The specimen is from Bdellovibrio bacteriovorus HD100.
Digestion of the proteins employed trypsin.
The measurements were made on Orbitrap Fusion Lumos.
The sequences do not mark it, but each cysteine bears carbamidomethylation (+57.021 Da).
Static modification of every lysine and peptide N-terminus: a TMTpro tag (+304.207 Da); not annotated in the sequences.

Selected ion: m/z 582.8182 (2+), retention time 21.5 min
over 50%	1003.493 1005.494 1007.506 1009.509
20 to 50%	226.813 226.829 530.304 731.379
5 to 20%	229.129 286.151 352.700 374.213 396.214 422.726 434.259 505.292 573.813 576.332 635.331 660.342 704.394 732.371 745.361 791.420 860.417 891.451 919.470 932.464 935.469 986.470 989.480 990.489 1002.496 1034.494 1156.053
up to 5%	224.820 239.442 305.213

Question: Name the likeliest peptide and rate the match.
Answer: EAAQSAGAR
Estimated confidence: 99%

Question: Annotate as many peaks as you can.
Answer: y2-NH3 229.129, y3-NH3 286.151, whole tag 305.213, y4 374.213, b1 434.259, b2 505.292, prec-H2O²⁺ 573.813, b3 576.332, y7 660.342, b4 704.394, y8 731.379, b5 791.420, b7 919.470

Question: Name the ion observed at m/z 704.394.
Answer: The signal at m/z 704.394 is annotated b4: the first 4 residues (EAAQ), charge 1+.

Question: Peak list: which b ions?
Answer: b1, b2, b3, b4, b5 and b7.

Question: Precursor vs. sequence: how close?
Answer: The calculated value is m/z 582.8182, and the resulting error is -0.1 ppm.

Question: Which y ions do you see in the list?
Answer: y4, y7 and y8.